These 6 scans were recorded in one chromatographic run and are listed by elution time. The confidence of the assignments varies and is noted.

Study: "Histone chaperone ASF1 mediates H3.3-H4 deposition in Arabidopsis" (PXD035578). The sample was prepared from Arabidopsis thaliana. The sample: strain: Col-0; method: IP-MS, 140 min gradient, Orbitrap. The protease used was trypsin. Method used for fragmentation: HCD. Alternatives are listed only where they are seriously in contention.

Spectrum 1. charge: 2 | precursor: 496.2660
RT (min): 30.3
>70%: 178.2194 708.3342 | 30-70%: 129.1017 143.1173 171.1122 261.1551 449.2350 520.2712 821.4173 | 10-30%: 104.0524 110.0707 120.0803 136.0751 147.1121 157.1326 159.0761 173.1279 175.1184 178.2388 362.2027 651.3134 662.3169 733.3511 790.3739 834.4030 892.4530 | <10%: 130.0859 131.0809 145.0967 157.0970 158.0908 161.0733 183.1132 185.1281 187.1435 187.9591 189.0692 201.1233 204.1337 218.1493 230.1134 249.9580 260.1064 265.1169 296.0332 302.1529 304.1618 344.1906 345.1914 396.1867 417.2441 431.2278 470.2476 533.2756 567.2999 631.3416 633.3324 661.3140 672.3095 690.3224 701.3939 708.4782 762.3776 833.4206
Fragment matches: y1 147.1121, y2 204.1337, y3 261.1551, y4 362.2027, y5 449.2350, y6 520.2712, y7 651.3134, y8 708.3342, y9 821.4173, y10 892.4530, b2 171.1122, y1-H2O 129.1017, y1-NH3 130.0859, y4-H2O 344.1906, y5-H2O 431.2278, y8-H2O 690.3224, a2 143.1173, int AS-CO 131.0809, int AL-CO 157.1326, int AS 159.0761, int GM-CO 161.0733, int AL 185.1281, int GM 189.0692, int GMA 260.1064, int LGM 302.1529, imm M 104.0524
Top hit: VALGMASTGGK (prob. 99%)
Formula: C41H74N12O14S | Share of listed intensity explained: 61% | Stretches of unproven order: none

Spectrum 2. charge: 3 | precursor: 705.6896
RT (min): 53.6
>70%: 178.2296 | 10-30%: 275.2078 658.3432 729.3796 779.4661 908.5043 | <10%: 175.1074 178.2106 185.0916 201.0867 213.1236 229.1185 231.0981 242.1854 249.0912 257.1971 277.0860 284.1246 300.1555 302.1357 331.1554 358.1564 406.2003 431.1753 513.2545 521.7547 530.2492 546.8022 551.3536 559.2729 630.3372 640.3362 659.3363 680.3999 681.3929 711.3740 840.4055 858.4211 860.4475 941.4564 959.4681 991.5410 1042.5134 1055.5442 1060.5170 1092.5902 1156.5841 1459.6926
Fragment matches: y2 275.2078, y4 551.3536, y5 680.3999, y6 779.4661, y7 908.5043, y8 1055.5442, y9 1156.5841, b5 559.2729, b6 658.3432, b7 729.3796, b8 858.4211, b9 959.4681, b10 1060.5170, y2-H2O 257.1971, y8-CH4SO 991.5410, y9-CH4SO 1092.5902, b2-NH3 213.1236, b6-H2O 640.3362, b7-H2O 711.3740, b8-H2O 840.4055, b9-H2O 941.4564, b10-H2O 1042.5134, b10-H2O²⁺ 521.7547, int EA 201.0867, int EV 229.1185, int TE 231.0981, int LK 242.1854, int TM[Oxidation] 249.0912, int M[Oxidation]E 277.0860, int TEA-H2O 284.1246, int AEV 300.1555, int TEA 302.1357, int EYL 406.2003, int TEAE 431.1753
Top hit: KTEAEVAETTM[Oxidation]EVEYLKK (prob. 99%)
Formula: C91H151N21O34S | Share of listed intensity explained: 56% | Stretches of unproven order: K1-E5, Y15-L16

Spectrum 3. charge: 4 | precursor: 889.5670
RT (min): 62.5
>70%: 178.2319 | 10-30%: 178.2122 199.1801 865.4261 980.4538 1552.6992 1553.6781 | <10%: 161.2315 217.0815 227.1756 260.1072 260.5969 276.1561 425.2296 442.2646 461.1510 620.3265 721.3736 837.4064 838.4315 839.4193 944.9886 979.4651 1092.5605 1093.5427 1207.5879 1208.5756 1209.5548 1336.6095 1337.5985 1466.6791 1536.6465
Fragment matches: none
Top hit: unidentified

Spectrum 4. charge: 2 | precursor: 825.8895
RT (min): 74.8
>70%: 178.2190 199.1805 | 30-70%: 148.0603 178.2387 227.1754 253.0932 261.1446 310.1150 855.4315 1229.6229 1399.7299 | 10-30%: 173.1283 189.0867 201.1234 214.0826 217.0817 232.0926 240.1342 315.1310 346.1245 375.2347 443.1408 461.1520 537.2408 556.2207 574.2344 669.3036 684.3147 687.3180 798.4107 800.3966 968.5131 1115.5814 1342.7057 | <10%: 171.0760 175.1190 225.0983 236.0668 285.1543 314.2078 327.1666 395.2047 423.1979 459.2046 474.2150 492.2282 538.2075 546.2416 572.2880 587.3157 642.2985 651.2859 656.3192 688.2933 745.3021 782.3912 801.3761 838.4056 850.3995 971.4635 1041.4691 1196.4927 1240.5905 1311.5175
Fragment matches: y8 850.3995, y11 1196.4927, y12 1311.5175, b2 227.1754, b7 801.3761, a2 199.1805
Top hit: LLLDGC[Carbamidomethyl]EGGMTEEVK (prob. 90%)
Formula: C68H115N17O26S2 | Share of listed intensity explained: 14% | Stretches of unproven order: G5-E7, G8-K15
Probably co-isolated: DHGINFIGPNPDSIR, charge 2, m/z 826.41; its peaks: y1 175.1190, b2 253.0932, b3 310.1150, y3 375.2347, b4 423.1979, b5 537.2408, y5 587.3157, b6 684.3147, y7 798.4107, y8 855.4315, y9 968.5131, y10 1115.5814, y11 1229.6229, y12 1342.7057, y13 1399.7299

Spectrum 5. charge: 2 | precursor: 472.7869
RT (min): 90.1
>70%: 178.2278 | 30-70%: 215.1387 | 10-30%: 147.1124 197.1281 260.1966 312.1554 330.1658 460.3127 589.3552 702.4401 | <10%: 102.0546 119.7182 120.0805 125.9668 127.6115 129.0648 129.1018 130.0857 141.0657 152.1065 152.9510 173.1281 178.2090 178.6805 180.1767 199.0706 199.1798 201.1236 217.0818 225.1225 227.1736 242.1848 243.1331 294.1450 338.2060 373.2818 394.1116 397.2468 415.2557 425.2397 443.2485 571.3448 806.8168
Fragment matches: y1 147.1124, y2 260.1966, y3 373.2818, y4 460.3127, y5 589.3552, y6 702.4401, b2 243.1331, y1-H2O 129.1018, y1-NH3 130.0857, y2-H2O 242.1848, y5-H2O 571.3448, b2-H2O 225.1225, b3-H2O 338.2060, a1 102.0546, a2 215.1387, int SI-CO 173.1281, int ES-H2O 199.0706, int LL-CO 199.1798, int SI 201.1236, int ES 217.0818, int LL 227.1736, int LES-H2O 312.1554, int LES 330.1658, int LLES 443.2485
Top hit: ELLESILK (prob. 95%)
Formula: C43H77N9O14 | Share of listed intensity explained: 58% | Stretches of unproven order: E1-L2

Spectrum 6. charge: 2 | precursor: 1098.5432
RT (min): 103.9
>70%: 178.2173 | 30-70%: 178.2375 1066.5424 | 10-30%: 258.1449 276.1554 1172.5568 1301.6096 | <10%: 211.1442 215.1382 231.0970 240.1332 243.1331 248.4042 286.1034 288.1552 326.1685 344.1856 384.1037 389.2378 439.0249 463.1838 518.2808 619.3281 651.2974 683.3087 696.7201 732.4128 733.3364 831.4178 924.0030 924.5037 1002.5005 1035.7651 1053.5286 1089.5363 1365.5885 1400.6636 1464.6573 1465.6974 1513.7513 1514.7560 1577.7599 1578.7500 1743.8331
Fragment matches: y2 276.1554, y3 389.2378, y4 518.2808, y5 619.3281, y6 732.4128, y15²⁺ 924.0030, b4 463.1838, b11 1365.5885, b11²⁺ 683.3087, b12 1464.6573, b13 1577.7599, y2-H2O 258.1449, b3-CH4SO 286.1034, b10-CH4SO 1172.5568, b12-CH4SO 1400.6636, b13-CH4SO 1513.7513, b15-CH4SO 1743.8331, prec-CH4SO²⁺ 1066.5424, prec-H2O²⁺ 1089.5363, y15²⁺ iso1 924.5037, b13-CH4SO iso1 1514.7560, b13 iso1 1578.7500
Top hit: M[Oxidation]SDLIYRPEDEVLTELEK (prob. 90%)
Formula: C95H154N22O35S | Share of listed intensity explained: 41% | Stretches of unproven order: M1-D3, I5-E11, E17-K18